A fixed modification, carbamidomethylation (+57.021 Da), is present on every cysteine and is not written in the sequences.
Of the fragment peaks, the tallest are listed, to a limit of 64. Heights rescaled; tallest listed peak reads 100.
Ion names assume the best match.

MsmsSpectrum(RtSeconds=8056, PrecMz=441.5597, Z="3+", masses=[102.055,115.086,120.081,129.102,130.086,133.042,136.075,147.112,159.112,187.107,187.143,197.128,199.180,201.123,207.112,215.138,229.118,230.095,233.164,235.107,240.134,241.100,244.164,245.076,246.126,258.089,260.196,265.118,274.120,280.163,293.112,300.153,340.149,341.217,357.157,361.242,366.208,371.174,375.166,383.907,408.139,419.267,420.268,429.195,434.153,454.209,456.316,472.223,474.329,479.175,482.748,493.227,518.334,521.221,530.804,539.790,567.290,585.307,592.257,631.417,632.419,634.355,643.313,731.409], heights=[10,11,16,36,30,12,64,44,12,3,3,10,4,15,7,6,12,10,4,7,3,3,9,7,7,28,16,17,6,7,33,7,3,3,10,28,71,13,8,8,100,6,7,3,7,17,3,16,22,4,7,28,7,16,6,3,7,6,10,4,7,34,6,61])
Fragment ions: Imm-E (102.055), y1-H2O (129.102), y1-NH3 (130.086), Imm-C(cam) (133.042), Imm-Y (136.075), y1 (147.112), internal-IT-CO (187.143), internal-IT-H2O (197.128), internal-DL-CO (201.123), internal-IT (215.138), internal-DL (229.118), internal-PC-CO (230.095), internal-ED (245.076), internal-CI-CO (246.126), internal-PC (258.089), y2 (260.196), a2 (265.118), internal-CI (274.120), b2 (293.112), internal-DLA (300.153), internal-CIT-H2O (357.157), y3 (361.242), y6++ (366.208), internal-PCI (371.174), internal-CIT (375.166), b3 (408.139), internal-EDLA (429.195), y4-H2O (456.316), internal-PCIT (472.223), y4 (474.329), a4 (493.227), b4 (521.221), internal-PCITL (585.307), b5 (592.257), y5 (634.355), y6 (731.409)
Matches: {"YEDLAPCITLK": 0.99}
Mods: only the fixed ones
Elemental formula: C59H95N13O19S
Matched intensity: 81%

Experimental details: The sample originates from Homo sapiens. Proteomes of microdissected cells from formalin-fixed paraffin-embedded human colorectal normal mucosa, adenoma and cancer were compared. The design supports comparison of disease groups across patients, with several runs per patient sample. The sample: material: colorectal tissue, microdissected cells (FFPE); clinical group: normal mucosa. The proteins were cleaved with trypsin. Acquired with HCD fragmentation.